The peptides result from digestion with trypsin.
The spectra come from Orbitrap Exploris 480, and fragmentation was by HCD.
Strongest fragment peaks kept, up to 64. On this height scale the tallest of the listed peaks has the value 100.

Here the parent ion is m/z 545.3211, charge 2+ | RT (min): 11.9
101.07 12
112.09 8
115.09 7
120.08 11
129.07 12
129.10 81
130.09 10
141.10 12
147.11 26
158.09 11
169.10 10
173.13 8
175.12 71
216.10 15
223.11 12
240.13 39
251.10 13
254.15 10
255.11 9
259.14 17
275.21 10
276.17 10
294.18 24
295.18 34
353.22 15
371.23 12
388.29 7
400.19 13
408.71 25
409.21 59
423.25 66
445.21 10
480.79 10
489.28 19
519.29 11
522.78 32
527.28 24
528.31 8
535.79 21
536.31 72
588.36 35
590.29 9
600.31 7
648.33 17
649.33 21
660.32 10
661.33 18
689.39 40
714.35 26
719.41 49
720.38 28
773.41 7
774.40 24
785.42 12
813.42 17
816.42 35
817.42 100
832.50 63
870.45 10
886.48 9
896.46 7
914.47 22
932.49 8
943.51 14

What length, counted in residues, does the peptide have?
It contains 9 residues.

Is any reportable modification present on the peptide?
No, none to report.

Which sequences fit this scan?
1. EKLMAELKK [firm]

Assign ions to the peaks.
{"147.11": "y1", "275.21": "y2", "388.29": "y3", "588.36": "y5", "719.41": "y6", "832.50": "y7", "480.79": "y8++", "371.23": "b3", "943.51": "b8", "129.10": "y1-H2O", "130.09": "y1-NH3", "240.13": "b2-H2O", "353.22": "b3-H2O", "536.31": "prec-H2O++", "445.21": "LMAE internal"}

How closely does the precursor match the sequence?
The deviation from the calculated m/z of 545.3205 is +1.2 ppm.

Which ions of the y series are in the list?
y1, y2, y3, y5, y6, y7 and y8.

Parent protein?
Glycoside hydrolase family 2 sugar binding (Amuc_0290, B2UMS6), residues 738 to 746.

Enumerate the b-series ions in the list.
b3 and b8.